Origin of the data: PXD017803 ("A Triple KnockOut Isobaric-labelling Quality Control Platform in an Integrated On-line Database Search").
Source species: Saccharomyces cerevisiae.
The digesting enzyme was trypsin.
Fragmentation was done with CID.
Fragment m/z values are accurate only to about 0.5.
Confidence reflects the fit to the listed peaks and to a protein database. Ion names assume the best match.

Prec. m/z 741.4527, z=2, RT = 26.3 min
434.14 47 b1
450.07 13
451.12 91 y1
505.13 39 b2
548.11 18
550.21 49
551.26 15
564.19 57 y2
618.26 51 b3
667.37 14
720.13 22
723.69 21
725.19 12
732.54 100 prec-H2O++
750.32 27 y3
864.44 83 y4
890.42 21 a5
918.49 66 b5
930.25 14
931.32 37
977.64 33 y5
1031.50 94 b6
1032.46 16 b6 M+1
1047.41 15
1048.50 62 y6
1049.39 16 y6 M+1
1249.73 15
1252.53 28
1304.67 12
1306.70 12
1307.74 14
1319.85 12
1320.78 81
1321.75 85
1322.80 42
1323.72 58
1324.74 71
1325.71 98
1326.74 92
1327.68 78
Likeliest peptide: (+304.21)-EAINWLK(+304.21) [99%]
Modified residues: an iTRAQ 8-plex tag on the N-terminus and an iTRAQ 8-plex tag on K7
Elemental formula: C55[13C]14H112N16[15N]2O17
Calculated mass: 1480.8863 Da
Error: +3.1 ppm
Share of listed intensity explained: 46%
Backbone bonds with an ion: 6 of 6
Source protein: Nicotinate phosphoribosyltransferase (NPT1, P39683)
Residues: 48-54
Species: Saccharomyces cerevisiae